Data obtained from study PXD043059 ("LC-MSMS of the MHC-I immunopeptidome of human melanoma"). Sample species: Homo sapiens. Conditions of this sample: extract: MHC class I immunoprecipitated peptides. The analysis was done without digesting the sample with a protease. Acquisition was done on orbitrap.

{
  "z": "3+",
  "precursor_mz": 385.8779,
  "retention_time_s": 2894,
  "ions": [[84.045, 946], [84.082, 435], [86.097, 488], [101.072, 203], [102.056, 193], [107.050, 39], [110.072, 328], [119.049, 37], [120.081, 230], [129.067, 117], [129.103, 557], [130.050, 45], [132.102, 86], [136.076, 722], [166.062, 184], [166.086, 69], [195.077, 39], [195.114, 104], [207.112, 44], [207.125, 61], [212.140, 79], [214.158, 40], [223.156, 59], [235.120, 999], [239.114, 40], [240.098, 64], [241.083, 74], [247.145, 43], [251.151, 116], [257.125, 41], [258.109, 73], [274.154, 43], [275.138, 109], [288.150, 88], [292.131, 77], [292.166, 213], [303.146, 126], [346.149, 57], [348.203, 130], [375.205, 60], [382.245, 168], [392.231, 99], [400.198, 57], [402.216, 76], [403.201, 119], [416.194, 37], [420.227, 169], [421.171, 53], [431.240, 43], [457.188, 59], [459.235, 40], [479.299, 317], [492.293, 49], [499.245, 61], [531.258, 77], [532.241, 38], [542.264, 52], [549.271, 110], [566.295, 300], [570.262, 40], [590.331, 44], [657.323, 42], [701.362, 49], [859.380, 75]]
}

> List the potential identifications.
KYQEQPHLL [99%]

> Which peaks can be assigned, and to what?
immonium E-H2O (84.045); immonium Y (136.076); immonium L/I (86.097); immonium K-NH3 (84.082); immonium H (110.072); y4 (479.299); b2 (292.166); immonium Q (101.072); immonium E (102.056); b3 (420.227); y3 (382.245); PHL internal (348.203); b3-NH3 (403.201); b4 (549.271); b4++ (275.138); a3 (392.231); y1 (132.102); b4-H2O (531.258); b3-H2O (402.216); YQE internal (421.171); y5-NH3 (590.331); b2-H2O (274.154); b4-NH3 (532.241)

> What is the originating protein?
Tubulin-specific chaperone D (TBCD, Q9BTW9), residues 66 to 74.

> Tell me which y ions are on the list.
y1, y3 and y4.

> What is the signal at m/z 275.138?
The ion b4++ gives the peak at m/z 275.138; it corresponds to the first 4 residues (KYQE), charge 2+.

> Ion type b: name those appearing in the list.
b2, b3 and b4.